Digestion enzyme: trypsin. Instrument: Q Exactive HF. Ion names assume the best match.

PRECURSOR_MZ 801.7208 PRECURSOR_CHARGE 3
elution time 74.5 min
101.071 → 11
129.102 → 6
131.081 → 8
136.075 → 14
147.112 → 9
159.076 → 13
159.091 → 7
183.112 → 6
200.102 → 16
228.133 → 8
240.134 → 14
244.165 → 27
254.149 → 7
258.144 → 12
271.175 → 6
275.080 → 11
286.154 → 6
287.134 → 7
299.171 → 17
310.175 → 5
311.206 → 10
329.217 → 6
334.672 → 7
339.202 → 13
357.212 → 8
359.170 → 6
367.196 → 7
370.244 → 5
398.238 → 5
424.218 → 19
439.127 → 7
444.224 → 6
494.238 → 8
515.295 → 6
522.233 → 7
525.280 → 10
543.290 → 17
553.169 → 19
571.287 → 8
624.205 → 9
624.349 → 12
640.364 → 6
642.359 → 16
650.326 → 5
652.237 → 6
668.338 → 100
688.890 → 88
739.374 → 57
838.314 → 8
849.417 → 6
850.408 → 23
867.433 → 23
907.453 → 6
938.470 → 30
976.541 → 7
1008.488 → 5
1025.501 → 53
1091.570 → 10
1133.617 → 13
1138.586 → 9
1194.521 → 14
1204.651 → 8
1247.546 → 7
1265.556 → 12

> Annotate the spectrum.
668.338	y6
739.374	y7
1025.501	y10
938.470	y9
850.408	y8-NH3
867.433	y8
424.218	y4
553.169	internal NC[Carbamidomethyl]YD
543.290	b5
642.359	b6
200.102	internal AQ
1194.521	b10
240.134	b3-H2O
136.075	immonium Y
339.202	b4-H2O
159.076	internal GT
1265.556	b11
258.144	b3
624.349	b6-H2O
101.071	immonium Q
275.080	internal NC[Carbamidomethyl]
525.280	b5-H2O
147.112	y1
1138.586	y11
357.212	b4
131.081	internal GT-CO
571.287	y5
1247.546	b11-H2O
439.127	internal C[Carbamidomethyl]YD
159.091	immonium W
522.233	internal PFGGY
287.134	internal SAQ
334.672	y6 2+
367.196	y3
329.217	a4
129.102	a2
286.154	internal VW
359.170	internal PFGG
515.295	a5
444.224	internal GTVW
310.175	y2

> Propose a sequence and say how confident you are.
1. VGTVWVNC[Carbamidomethyl]YDALSAQAPFGGYK (almost certain)

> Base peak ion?
The signal at m/z 668.338 is annotated y6: the last 6 residues (PFGGYK), charge 1+.